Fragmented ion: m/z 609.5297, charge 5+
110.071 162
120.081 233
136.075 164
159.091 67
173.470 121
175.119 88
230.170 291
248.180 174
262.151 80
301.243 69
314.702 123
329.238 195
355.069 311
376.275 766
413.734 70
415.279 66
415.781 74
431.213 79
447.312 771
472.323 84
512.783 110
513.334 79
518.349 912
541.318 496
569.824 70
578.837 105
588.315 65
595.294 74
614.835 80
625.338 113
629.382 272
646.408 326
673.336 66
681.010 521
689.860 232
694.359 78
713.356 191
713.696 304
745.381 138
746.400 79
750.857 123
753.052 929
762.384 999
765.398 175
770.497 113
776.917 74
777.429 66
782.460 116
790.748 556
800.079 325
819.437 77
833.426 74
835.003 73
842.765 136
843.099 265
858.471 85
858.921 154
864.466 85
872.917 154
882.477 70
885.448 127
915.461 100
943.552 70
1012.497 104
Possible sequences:
1) [TMT6plex]-VPDERPTPQELYDRDPFIQAAK[TMT6plex] | 0.99
PTMs: a TMT 6/10/11-plex tag on the N-terminus and a TMT 6/10/11-plex tag on K22
Chemical formula: C131[13C]8H217N33[15N]2O41
Calculated mass: 3042.6180 Da
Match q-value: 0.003
Species: Chaetomium thermophilum
Observed mass: 3042.612 Da
Residues the ladder does not order: P2-D3, E4-R5, P6-T7, P8-Q9, Y12-D13, R14-D15
Annotation: 120.081 [Imm-F], 136.075 [Imm-Y], 230.170 [intact tag], 301.243 [a1], 329.238 [b1], 376.275 [y1], 413.734 [b5++], 447.312 [y2], 512.783 [b7++], 518.349 [y3], 541.318 [b3], 625.338 [b9++], 629.382 [y4-NH3], 646.408 [y4], 681.010 [b15+++], 689.860 [b10++], 713.356 [b16+++], 713.696 [b16+++ 13C], 746.400 [b11++], 762.384 [b17+++], 776.917 [y11++], 800.079 [b18+++], 842.765 [b19+++], 843.099 [b19+++ 13C], 885.448 [b13++], 1012.497 [b15-NH3++]

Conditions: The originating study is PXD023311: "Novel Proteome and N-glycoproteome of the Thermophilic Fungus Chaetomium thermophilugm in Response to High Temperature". In terms of species, the sample is from Thermochaetoides thermophila. Experimental condition: strain: CGMCC 3.17990; material: mycelium; medium: CCM medium; time: 3 days growth; temperature: 30, 50 and 55 °C mixed in one TMT set; fraction: 15. The sample was digested using trypsin. The instrument was Q Exactive Plus, and the fragmentation method was HCD.